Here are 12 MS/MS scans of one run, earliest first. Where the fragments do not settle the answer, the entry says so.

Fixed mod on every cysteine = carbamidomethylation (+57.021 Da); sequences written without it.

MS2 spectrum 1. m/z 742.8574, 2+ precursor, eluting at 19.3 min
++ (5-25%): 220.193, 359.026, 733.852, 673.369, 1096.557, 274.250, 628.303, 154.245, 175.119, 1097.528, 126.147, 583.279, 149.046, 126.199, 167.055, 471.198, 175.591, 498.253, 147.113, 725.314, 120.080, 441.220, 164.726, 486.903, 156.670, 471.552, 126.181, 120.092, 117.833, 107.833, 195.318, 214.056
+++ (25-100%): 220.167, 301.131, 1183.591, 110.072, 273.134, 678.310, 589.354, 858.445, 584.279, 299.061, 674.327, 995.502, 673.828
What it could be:
1. HYSTHGQAVEQAR with an M+1 precursor | 99%
Calculated mass: 1482.6964 Da
Explained intensity: 49%
Peak annotations:
301.131  b2
1183.591  y11
110.072  immonium H
273.134  a2
858.445  y8
674.327  y12²⁺ 13C
995.502  y9
673.828  y12²⁺
733.852  prec-NH3²⁺
673.369  y6
1096.557  y10
175.119  y1
583.279  y11-H2O²⁺
471.198  b4-H2O
498.253  y9²⁺

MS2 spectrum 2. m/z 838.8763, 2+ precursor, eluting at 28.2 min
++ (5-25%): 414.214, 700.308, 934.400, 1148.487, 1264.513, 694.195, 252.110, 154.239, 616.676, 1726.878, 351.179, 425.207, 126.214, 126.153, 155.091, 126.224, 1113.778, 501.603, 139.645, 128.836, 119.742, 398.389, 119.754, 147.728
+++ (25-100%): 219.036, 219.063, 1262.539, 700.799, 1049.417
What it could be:
1. YLHNVDSNSNNNER with an M+1 precursor | 90%
Calculated mass: 1674.7346 Da
Explained intensity: 27%
Peak annotations:
1262.539  y11
1049.417  y9
414.214  b3
700.308  y12²⁺
934.400  y8
1148.487  y10
351.179  internal-HNV

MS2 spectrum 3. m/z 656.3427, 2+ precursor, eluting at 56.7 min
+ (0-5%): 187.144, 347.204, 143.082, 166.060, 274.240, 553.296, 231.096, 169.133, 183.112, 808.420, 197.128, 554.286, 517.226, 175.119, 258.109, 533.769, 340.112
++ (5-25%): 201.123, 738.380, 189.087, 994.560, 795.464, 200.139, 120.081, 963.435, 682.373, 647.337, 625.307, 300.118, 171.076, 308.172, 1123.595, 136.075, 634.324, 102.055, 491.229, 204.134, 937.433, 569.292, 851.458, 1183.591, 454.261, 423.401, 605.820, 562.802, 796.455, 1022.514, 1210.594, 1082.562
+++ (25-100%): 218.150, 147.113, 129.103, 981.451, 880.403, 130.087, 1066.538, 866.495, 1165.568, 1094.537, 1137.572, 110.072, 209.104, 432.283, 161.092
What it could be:
1. TSEQALLDTIAK with a sodium ion in place of a proton (+21.982 Da); the site is not settled | 90%
Peak annotations:
218.150  y2
147.113  y1
129.103  y1-H2O
981.451  b9
880.403  b8
130.087  y1-NH3
1066.538  a10
866.495  y8
1165.568  b11
1094.537  b10
1137.572  a11
432.283  y4
161.092  a2
201.123  y2-NH3
189.087  b2
994.560  y9
795.464  y7
200.139  y2-H2O
963.435  b9-H2O
682.373  y6
647.337  prec-H2O²⁺
300.118  b3-H2O
171.076  b2-H2O
1123.595  y10
102.055  immonium E
569.292  y5
605.820  y11²⁺
553.296  y10-H2O²⁺
517.226  b5
258.109  internal-EQ

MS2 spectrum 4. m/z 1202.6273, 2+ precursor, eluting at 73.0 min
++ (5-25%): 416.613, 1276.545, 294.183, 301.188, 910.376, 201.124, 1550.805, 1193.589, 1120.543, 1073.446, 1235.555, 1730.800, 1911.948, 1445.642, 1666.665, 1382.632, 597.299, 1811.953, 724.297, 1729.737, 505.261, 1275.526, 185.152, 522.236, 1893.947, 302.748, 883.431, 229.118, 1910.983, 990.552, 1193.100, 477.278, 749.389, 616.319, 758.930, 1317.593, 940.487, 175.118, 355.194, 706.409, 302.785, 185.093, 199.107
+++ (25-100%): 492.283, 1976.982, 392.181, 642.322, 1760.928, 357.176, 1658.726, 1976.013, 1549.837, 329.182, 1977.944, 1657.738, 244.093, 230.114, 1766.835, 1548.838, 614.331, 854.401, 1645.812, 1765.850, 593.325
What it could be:
1. DIYLHPDPFSVQNGLLTPTFK with an M+2 precursor | 99%
Calculated mass: 2401.2318 Da
Explained intensity: 39%
Peak annotations:
492.283  y4
392.181  b3
642.322  b5
1760.928  y16
1549.837  y14 13C
1548.838  y14
614.331  a5
854.401  b7
593.325  y5
294.183  y2
201.124  a2
505.261  b4
1893.947  b17-NH3
229.118  b2
1910.983  b17
990.552  y9
1193.100  prec-NH3²⁺
940.487  y17-H2O²⁺
706.409  y6

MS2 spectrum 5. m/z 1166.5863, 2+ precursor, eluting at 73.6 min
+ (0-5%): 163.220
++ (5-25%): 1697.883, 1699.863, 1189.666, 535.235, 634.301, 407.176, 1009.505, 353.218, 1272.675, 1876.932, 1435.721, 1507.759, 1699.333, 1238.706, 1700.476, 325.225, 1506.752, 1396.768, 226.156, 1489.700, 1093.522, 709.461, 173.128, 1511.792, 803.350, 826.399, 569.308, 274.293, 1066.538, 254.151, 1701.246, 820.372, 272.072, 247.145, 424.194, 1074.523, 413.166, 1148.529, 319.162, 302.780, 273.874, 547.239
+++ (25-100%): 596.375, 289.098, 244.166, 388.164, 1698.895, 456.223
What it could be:
1. FVCQVWDSAADITEIPVGVPK with an M+1 precursor | 99%
Calculated mass: 2330.1617 Da
Explained intensity: 55%
Peak annotations:
596.375  y6
244.166  y2
388.164  internal-VCQ
1698.895  y16 13C
1697.883  y16
535.235  b4
634.301  b5
407.176  b3
353.218  internal-PVGV
1238.706  y12
325.225  y3-H2O
1396.768  y14
226.156  y2-H2O
709.461  y7
1511.792  y15
803.350  b6-NH3
254.151  internal-PVG
820.372  b6
247.145  b2

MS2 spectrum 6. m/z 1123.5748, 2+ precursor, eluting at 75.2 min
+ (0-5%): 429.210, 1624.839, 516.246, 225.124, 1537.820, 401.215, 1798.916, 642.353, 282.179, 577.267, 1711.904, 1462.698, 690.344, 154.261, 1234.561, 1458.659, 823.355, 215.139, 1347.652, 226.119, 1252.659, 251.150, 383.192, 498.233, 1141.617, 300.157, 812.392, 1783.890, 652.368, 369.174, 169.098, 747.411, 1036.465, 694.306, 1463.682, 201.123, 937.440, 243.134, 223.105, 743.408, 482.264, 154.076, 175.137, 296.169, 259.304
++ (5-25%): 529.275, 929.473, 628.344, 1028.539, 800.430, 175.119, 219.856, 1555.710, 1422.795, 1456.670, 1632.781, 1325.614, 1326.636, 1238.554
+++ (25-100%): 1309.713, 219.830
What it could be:
1. ELGFSSSDIPALVEGTLPQER with an M+1 precursor | 99%
Calculated mass: 2244.1274 Da
Explained intensity: 58%
Peak annotations:
1309.713  y12
529.275  y4
929.473  y8
1028.539  y9
800.430  y7
175.119  y1
1422.795  y13
429.210  b4-H2O
1624.839  y15
516.246  b5-H2O
225.124  b2-H2O
1537.820  y14
1798.916  y17
642.353  y5
282.179  internal-IPA
1711.904  y16
823.355  b8
215.139  a2
226.119  internal-PQ
1141.617  y10
300.157  b3
169.098  internal-PA
243.134  b2
743.408  y6

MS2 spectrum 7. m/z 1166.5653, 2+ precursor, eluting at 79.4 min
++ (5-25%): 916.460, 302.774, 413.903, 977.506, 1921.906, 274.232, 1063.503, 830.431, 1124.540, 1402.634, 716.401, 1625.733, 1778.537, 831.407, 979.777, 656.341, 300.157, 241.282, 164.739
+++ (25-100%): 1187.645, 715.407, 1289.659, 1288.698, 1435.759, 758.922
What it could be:
1. SSNYDTDLFTPIFDGIQQAAK with an M+1 precursor | 90%
Calculated mass: 2330.1067 Da
Explained intensity: 48%
Peak annotations:
1187.645  y11
715.407  y7
1288.698  y12
1435.759  y13
977.506  y9
830.431  y8

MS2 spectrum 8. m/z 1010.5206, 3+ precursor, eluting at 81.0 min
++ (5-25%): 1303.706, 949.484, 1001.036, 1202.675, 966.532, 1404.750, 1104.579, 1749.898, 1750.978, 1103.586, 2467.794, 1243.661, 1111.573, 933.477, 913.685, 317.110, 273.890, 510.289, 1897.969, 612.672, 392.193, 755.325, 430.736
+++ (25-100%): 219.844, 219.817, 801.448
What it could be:
1. SISNDSSVQTLFMTLTSLHSQQLSYIK with an M+1 precursor | 60%
2. another sequence or form | 40%
Peak annotations:
1303.706  y11
949.484  y8-NH3
966.532  y8
1404.750  y12
1749.898  y15
1103.586  y9
1111.573  y19-NH3²⁺
317.110  internal-SND
510.289  y4

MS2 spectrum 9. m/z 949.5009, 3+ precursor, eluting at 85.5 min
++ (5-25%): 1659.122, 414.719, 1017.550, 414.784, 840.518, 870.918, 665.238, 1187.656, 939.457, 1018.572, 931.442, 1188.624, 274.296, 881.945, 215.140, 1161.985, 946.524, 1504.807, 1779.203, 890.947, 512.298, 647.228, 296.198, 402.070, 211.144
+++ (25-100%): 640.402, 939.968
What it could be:
1. EFDSDAIVSTLSEDGVLNITVPPLVSK with an M+1 precursor | 60%
2. another sequence or form | 40%
Peak annotations:
640.402  y6
840.518  y8
665.238  b6
215.140  y4-NH3²⁺
647.228  b6-H2O

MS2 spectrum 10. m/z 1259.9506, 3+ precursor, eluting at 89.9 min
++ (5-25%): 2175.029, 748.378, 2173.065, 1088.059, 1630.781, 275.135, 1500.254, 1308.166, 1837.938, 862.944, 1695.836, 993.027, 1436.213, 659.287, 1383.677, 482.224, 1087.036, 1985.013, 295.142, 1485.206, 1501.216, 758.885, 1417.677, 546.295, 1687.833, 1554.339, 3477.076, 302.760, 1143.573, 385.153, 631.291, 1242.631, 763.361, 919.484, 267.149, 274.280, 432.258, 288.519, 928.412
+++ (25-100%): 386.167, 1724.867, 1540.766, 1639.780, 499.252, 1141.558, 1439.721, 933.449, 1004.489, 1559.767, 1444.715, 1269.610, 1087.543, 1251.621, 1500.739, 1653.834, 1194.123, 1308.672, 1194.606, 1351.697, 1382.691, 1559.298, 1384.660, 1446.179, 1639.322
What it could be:
1. DAAQLCTQGESLDTLGMFIALTGLQHAGQAMNTGVR with an M+2 precursor | 95%
2. DAAQLCTQ[Deamidated]GESLDTLGMFIALTGLQHAGQAMNTGVR with an M+1 precursor | 5%
Calculated mass: 3774.8128 Da
Explained intensity: 70%
Peak annotations, assuming the first:
386.167  b4
1724.867  y17
1540.766  y15
499.252  b5
1141.558  y11
1439.721  y14
933.449  y9
1004.489  y10
1444.715  y28²⁺
1269.610  y12
1087.543  y21²⁺ 13C
1251.621  y24²⁺
1653.834  y16
1194.123  y23²⁺
1308.672  y25²⁺ 13C
1351.697  y26²⁺
1382.691  y13
1559.298  y30²⁺
1639.322  y31²⁺
748.378  y7
2173.065  y21
1630.781  y31-NH3²⁺
1500.254  y29-NH3²⁺
1308.166  y25²⁺
1837.938  y18
862.944  y17²⁺
1695.836  y32²⁺
993.027  y19²⁺
1436.213  y28-NH3²⁺
659.287  b6
482.224  b5-NH3
1087.036  y21²⁺
1985.013  y19
546.295  y5
1242.631  y24-H2O²⁺
919.484  y18²⁺
432.258  y4

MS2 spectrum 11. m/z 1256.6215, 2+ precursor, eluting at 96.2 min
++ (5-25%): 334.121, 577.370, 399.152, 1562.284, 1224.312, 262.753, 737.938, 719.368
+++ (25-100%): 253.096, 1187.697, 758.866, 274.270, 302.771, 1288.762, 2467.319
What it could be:
1. WM[Oxidation]PDADFGTWTPLTEVAGLFLK with an M+1 precursor | 60%
2. another sequence or form | 40%
Peak annotations:
1187.697  y11
1288.762  y12
334.121  b2
577.370  y5
399.152  internal-PDAD

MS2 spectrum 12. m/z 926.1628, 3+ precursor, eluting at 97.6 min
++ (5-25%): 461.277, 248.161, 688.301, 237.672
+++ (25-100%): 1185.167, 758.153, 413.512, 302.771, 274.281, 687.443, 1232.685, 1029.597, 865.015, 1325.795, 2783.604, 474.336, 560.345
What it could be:
1. LVSFLLLDPTSDGGQWDMLVNLITK with an M+1 precursor | 60%
2. another sequence or form | 40%
Peak annotations:
687.443  y6
1232.685  y10
474.336  y4
560.345  b5
461.277  internal-SFLL
248.161  y2
237.672  y4²⁺

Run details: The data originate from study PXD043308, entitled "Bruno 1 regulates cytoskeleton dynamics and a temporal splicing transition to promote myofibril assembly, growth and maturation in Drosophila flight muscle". Sampled organism(s): Drosophila melanogaster. Sample details: material: flight muscle. The proteins underwent trypsin digestion. MS/MS on Q Exactive HF, fragmentation by HCD.